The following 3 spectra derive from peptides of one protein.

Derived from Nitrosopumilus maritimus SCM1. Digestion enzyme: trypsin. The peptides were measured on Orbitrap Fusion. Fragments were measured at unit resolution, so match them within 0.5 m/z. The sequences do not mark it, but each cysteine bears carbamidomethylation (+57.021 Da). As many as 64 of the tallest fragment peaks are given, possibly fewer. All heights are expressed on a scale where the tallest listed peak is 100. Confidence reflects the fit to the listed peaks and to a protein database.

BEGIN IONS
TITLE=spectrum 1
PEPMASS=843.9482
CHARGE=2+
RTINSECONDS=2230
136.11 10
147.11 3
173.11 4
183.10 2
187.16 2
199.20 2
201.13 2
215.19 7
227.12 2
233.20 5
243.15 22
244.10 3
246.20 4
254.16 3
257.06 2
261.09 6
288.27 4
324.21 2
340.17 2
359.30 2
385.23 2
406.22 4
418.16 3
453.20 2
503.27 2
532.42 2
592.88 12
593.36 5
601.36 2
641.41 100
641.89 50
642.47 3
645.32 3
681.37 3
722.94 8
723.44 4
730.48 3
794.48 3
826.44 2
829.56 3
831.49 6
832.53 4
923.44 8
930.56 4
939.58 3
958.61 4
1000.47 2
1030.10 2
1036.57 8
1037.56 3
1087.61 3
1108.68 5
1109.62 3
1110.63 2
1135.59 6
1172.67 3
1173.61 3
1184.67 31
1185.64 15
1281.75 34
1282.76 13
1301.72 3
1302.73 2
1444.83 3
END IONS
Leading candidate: LEYPPEEVELEIVK
Chance of being right: 99%
Identified fragments: y11^2+ 641.41, y11 1281.75, y10 1184.67, b2 243.15, y10 isotope 1185.64, y11 isotope 1282.76, y10^2+ 592.88, imm Y 136.11, y12^2+ 722.94, a2 215.19, y8 958.61, b3 406.22, y2 246.20, y7 829.56, y6 730.48, y12 1444.83, y9 1087.61, y1 147.11, b8-H2O 939.58, y3 359.30, b4 503.27, y5 601.36

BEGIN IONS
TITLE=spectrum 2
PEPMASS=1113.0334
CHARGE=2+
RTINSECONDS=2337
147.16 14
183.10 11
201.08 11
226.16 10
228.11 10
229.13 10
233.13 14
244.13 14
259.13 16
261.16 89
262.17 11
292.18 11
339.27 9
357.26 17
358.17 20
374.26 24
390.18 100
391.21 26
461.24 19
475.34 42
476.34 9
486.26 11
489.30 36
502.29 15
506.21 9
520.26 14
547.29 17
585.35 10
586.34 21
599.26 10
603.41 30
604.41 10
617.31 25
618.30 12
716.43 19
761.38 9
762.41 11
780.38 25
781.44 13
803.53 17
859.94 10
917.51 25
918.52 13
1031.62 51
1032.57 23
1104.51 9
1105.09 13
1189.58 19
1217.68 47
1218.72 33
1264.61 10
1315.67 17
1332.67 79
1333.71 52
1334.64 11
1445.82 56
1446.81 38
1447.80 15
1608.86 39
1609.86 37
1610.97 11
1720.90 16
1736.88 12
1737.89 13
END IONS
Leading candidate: MEEVQYLDWNNSIQTLNK
Chance of being right: 99%
Identified fragments: b3 390.18, y2 or b2 261.16, y11 1332.67, y12 1445.82, y11 isotope 1333.71, y9 1031.62, y10 1217.68, y4 475.34, y13 1608.86, y12 isotope 1446.81, y13 isotope 1609.86, b4 489.30, y10 isotope 1218.72, y5 603.41, b3 isotope 391.21, b5 617.31, b6 780.38, y8 917.51, y3 374.26, y9 isotope 1032.57, y5-NH3 586.34, y6 716.43, a4 461.24, y11-NH3 1315.67, y7 803.53, y3-NH3 357.26, y1 147.16, a2 233.13, y2-NH3 or b2-NH3 244.13, y14 isotope 1737.89, b6 isotope 781.44, y14 1736.88, b5 isotope 618.30, b6-H2O 762.41, b5-H2O 599.26, y5 isotope 604.41, y14-H2O^2+ 859.94, y5-H2O 585.35, y4 isotope 476.34

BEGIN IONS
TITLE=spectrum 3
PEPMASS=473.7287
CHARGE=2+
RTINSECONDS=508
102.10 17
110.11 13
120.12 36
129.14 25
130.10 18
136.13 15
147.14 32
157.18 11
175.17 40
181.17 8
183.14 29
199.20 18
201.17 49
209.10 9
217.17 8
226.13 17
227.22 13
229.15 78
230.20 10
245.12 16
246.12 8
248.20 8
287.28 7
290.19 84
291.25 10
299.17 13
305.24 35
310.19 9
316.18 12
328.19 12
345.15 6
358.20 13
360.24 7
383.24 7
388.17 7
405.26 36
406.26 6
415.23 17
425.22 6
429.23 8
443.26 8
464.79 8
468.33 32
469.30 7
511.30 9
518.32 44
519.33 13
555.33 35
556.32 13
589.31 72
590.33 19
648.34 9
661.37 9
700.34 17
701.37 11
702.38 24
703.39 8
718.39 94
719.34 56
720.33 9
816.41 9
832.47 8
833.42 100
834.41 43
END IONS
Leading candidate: LDEALDDR
Chance of being right: 99%
Identified fragments: y7 833.42, y6 718.39, y2 290.19, b2 229.15, y5 589.31, y6 isotope 719.34, a2 201.17, y4 518.32, y7 isotope 834.41, y1 175.17, y3 405.26, y5 isotope 590.33, y6-H2O 700.34, y4 isotope 519.33, b3 358.20, y1-H2O 157.18, y7-NH3 816.41, b4 429.23, p-H2O^2+ 464.79, y3-NH3 388.17, y3 isotope 406.26

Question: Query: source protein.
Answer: ATPase associated with various cellular activities AAA_5 (Nmar_1515, A9A4V7).

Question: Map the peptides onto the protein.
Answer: MEEVQYLDWNNSIQTLNK (1-18), LDEALDDR (109-116), LEYPPEEVELEIVK (166-179).

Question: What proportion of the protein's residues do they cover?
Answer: 40 of its 264 residues (15%).